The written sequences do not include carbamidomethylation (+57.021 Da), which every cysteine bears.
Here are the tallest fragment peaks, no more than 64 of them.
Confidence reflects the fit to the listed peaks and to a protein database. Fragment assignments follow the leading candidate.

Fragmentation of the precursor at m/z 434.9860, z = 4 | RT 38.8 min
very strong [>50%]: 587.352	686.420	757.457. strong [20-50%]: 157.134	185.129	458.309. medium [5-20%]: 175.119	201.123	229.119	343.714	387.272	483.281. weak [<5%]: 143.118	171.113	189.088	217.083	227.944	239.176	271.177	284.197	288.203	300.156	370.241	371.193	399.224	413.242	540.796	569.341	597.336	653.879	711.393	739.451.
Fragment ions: 175.119 [y1], 189.088 [a2], 217.083 [b2], 483.281 [y7^2], 540.796 [y8^2], 597.336 [y9^2], 653.879 [y10^2], 711.393 [y11^2]
Candidate: SEVDLLDIRTEYKR
Reliability: probable, 90%
Modified residues: none | Monoisotopic mass: 1735.9105 Da | Precursor error: +2.5 ppm | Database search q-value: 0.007 | Observed mass: 1735.915 Da | Order taken from the database: S1-E2, I8-K13

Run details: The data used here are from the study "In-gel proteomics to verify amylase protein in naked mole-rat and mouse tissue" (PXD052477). The study covers Mus musculus and Heterocephalus glaber. Sample details: extract: in-gel tryptic digest. Peptides were produced with trypsin as the protease. Instrument and fragmentation method: Orbitrap Exploris 480, HCD.